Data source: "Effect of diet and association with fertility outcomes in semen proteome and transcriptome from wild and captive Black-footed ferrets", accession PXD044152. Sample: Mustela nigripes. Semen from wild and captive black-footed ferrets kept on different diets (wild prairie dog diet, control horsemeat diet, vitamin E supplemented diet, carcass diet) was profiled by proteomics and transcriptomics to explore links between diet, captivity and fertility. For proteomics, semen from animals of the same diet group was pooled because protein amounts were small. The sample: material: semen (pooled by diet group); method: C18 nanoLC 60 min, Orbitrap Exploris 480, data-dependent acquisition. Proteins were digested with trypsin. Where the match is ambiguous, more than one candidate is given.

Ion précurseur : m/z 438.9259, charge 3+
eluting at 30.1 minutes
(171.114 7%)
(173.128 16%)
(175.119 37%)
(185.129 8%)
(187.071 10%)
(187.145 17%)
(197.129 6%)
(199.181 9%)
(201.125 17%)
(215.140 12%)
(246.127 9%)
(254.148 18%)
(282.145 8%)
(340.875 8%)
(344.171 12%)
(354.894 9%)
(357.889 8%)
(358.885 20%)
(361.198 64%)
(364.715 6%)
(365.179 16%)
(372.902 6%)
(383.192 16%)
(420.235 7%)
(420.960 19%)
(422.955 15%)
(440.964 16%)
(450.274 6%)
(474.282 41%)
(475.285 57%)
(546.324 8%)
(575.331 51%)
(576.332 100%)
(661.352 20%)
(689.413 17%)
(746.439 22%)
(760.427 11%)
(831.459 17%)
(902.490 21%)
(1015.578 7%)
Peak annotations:
  546.32 y(5)
  661.35 y(6)
  760.43 y(7)
  831.46 y(8)
  902.49 y(9)
  1015.58 y(10)
Best hit: VSLLAAVDEAAKK [0.90]
Mass error: +0.3 ppm | Share of listed intensity explained: 11% | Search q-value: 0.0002 | Neutral mass: 1313.756 Da | Residues the ladder does not order: V1-L3, E9-K13